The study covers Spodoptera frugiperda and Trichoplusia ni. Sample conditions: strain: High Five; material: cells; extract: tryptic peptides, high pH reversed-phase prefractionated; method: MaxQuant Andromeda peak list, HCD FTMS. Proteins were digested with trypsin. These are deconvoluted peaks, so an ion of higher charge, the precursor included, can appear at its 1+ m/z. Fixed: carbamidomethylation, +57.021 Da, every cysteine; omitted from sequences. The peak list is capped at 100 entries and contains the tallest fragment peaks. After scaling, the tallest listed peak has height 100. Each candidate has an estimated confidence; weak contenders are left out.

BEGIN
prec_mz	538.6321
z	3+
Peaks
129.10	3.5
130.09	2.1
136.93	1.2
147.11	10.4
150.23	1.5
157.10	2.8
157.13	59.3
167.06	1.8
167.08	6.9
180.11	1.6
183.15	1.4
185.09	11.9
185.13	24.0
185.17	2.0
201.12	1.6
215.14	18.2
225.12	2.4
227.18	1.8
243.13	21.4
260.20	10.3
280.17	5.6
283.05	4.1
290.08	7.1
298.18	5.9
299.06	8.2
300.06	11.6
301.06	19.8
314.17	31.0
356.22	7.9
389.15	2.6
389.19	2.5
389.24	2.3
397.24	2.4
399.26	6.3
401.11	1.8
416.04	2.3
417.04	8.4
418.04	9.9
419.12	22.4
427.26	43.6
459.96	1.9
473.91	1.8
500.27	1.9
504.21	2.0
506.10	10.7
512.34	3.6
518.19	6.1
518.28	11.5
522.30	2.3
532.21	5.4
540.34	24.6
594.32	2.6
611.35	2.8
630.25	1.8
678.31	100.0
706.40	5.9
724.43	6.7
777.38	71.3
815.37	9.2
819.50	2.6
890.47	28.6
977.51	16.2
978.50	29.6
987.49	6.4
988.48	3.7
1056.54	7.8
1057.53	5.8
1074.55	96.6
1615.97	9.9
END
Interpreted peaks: y1-H2O 129.10, y1-NH3 130.09, y1 147.11, int PS-CO 157.10, a2 157.13, int PS-H2O 167.08, int PS 185.09, b2 185.13, int SL 201.12, int IE-CO 215.14, int IE-H2O 225.12, int IL 227.18, int IE 243.13, y2 260.20, int LPS-H2O 280.17, int CE 290.08, int LPS 298.18, b3 314.17, int IEI 356.22, int VCE 389.15, y6++ 389.19, y3 389.24, int PSLV 397.24, a4 399.26, int CEE 419.12, b4 427.26, y4-H2O 500.27, a5 512.34, int VCEE 518.19, y4 518.28, int CEEI 532.21, b5 540.34, y10++ 594.32, y5 678.31, b7 724.43, y6 777.38, b8-H2O 819.50, y7 890.47, y9-H2O 1056.54, y9-NH3 1057.53, y9 1074.55
Candidate: AIEILPSLVCEEIK, probability 99%
Modified residues: only the fixed ones
Precursor error: -0.1 ppm
Taxon: Trichoplusia ni
Observed mass: 1612.874 Da
Residues the ladder does not order: A1-I2, P6-S7